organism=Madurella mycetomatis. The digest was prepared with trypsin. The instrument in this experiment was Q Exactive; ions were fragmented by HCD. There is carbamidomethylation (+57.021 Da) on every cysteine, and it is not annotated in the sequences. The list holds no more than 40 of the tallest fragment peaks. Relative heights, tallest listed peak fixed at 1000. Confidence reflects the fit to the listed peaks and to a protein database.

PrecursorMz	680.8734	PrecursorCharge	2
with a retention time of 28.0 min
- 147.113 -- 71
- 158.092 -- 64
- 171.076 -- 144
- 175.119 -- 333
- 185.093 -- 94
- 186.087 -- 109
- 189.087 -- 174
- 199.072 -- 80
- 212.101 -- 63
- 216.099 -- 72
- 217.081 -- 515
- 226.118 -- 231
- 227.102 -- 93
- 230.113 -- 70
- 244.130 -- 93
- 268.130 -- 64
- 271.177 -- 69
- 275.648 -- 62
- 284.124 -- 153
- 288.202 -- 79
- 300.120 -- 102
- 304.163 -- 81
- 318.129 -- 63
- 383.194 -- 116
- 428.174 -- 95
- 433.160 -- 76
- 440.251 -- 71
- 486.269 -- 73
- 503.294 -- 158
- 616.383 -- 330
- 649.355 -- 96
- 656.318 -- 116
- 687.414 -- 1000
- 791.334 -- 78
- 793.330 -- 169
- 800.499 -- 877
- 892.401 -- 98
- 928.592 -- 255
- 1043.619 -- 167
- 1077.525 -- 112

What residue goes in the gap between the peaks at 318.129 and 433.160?
Observed difference: 115.031. Matching residue: aspartate (D). Residue mass: 115.027.

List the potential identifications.
TDTDKLAINTIR, probability 99%

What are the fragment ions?
158.092 y1-NH3 | 175.119 y1 | 189.087 a2 | 199.072 b2-H2O | 216.099 internal-NT | 217.081 b2 | 244.130 internal-DK | 271.177 y2-NH3 | 288.202 y2 | 300.120 b3-H2O | 318.129 b3 | 433.160 b4 | 486.269 y4-NH3 | 503.294 y4 | 616.383 y5 | 656.318 b6-H2O | 687.414 y6 | 800.499 y7 | 928.592 y8 | 1043.619 y9

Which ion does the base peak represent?
m/z 687.414 is assigned as y6, that is, the last 6 residues (AINTIR), charge 1+.

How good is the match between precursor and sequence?
The theoretical value, m/z 680.8752, yields a relative error of -2.6 ppm.

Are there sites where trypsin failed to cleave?
Uncut after K5; total 1.